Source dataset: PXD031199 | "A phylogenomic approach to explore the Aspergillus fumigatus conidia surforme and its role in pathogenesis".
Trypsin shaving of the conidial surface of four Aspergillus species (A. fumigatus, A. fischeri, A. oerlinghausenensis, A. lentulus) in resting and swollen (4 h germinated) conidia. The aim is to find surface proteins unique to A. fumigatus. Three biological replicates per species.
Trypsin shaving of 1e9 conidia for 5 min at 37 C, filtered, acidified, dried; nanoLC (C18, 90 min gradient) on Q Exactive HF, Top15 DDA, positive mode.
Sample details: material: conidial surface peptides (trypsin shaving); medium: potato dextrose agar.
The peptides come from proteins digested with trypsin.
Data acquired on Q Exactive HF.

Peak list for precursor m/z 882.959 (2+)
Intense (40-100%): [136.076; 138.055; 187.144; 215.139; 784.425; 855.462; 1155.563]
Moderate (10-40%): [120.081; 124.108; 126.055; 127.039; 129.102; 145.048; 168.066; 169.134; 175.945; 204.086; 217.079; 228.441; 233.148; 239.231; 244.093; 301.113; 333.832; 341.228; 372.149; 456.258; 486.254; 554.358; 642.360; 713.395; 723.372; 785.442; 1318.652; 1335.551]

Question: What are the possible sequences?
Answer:
1. IARDSVAAAGQDYLTIT | 0.99

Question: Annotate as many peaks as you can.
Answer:
ion	m/z
imm Y	136.076
y2-18	215.139
y2	233.148
QD internal	244.093
GQD internal	301.113
b3	341.228
AGQD internal	372.149
b4	456.258
b6	642.360
b7	713.395
b8	784.425
b9	855.462
b12	1155.563
b13	1318.652